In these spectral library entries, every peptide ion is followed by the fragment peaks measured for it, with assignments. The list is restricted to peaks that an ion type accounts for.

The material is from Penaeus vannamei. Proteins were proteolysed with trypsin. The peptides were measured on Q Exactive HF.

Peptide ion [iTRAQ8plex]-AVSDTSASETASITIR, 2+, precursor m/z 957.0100
158.092;27 [y(1)-NH3] 175.119;265 [y(1)] 187.144;30 [internal IT-CO] 215.139;27 [internal IT] 288.203;38 [y(2)]
348.253;72 [a(1)] 372.224;29 [y(3)-NH3] 376.247;999 [b(1)] 389.250;60 [y(3)] 447.320;111 [a(2)]
475.315;395 [b(2)] 502.336;25 [y(4)] 544.339;38 [b(3)-H2O] 562.347;96 [b(3)] 589.364;52 [y(5)]
660.408;44 [y(6)] 677.374;253 [b(4)] 761.453;123 [y(7)] 778.421;45 [b(5)] 847.435;27 [b(6)-H2O]
865.459;35 [b(6)] 890.490;45 [y(8)] 936.492;62 [b(7)] 948.008;114 [precursor-H2O^2] 977.525;111 [y(9)]
1023.517;35 [b(8)] 1048.560;86 [y(10)] 1135.593;125 [y(11)] 1152.570;36 [b(9)] 1218.636;24 [y(12)-H2O]
1236.642;349 [y(12)] 1351.670;94 [y(13)] 1420.691;24 [y(14)-H2O] 1421.684;33 [y(14)-NH3] 1438.700;392 [y(14)]
1537.771;317 [y(15)]
Assignment confidence: near certain

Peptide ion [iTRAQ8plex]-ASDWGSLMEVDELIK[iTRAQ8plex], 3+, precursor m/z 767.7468
102.055;72 [imm(E)] 104.053;254 [imm(M)] 159.092;54 [imm(W)] 183.113;44 [internal SL-H2O] 201.124;44 [internal SL]
215.102;84 [internal VD] 217.137;33 [internal LM-CO] 233.095;43 [internal ME-CO] 245.077;197 [internal DE] 245.132;38 [internal LM]
261.090;265 [internal ME] 305.210;97 [cleaved tag] 326.135;87 [internal EVD-H2O] 344.145;127 [internal EVD] 358.161;60 [internal DEL]
374.174;49 [internal LME] 376.248;146 [b(1)] 451.316;999 [y(1)] 463.279;57 [b(2)] 475.188;50 [internal MEVD]
564.400;719 [y(2)] 578.307;280 [b(3)] 677.485;201 [y(3)] 764.387;116 [b(4)] 788.523;37 [y(4)-H2O]
806.526;89 [y(4)] 821.409;131 [b(5)] 890.429;374 [b(6)-H2O] 908.440;350 [b(6)] 921.553;207 [y(5)]
993.532;53 [a(7)] 1003.513;152 [b(7)-H2O] 1021.521;424 [b(7)] 1149.672;47 [y(7)] 1152.564;180 [b(8)]
1281.610;205 [b(9)] 1380.672;37 [b(10)]
Assignment confidence: near certain

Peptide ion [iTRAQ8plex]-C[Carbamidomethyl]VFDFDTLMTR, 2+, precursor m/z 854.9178
104.053;98 [imm(M)] 158.092;81 [y(1)-NH3] 175.119;572 [y(1)] 259.139;132 [y(2)-NH3] 276.167;112 [y(2)]
390.178;107 [y(3)-NH3] 407.210;86 [y(3)] 437.248;143 [a(1)] 465.240;642 [b(1)] 520.290;79 [y(4)]
536.316;144 [a(2)] 564.310;207 [b(2)] 621.338;999 [y(5)] 711.375;96 [b(3)] 736.362;131 [y(6)]
826.402;253 [b(4)] 883.434;606 [y(7)] 998.462;202 [y(8)] 1088.502;174 [b(6)] 1145.530;314 [y(9)]
1244.597;279 [y(10)]
Assignment confidence: near certain

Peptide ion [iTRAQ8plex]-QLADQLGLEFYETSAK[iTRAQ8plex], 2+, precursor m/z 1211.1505
136.076;202 [imm(Y)] 433.269;999 [b(1)] 451.315;547 [y(1)] 518.359;129 [a(2)] 522.353;178 [y(2)]
546.353;409 [b(2)] 609.387;189 [y(3)] 617.390;279 [b(3)] 710.435;200 [y(4)] 732.417;637 [b(4)]
839.474;126 [y(5)] 860.477;335 [b(5)] 973.560;240 [b(6)] 1002.545;80 [y(6)] 1030.583;206 [b(7)]
1143.670;123 [b(8)] 1149.605;98 [y(7)] 1272.710;154 [b(9)] 1278.649;82 [y(8)] 1419.772;75 [b(10)]
1448.759;135 [y(10)]
Assignment confidence: near certain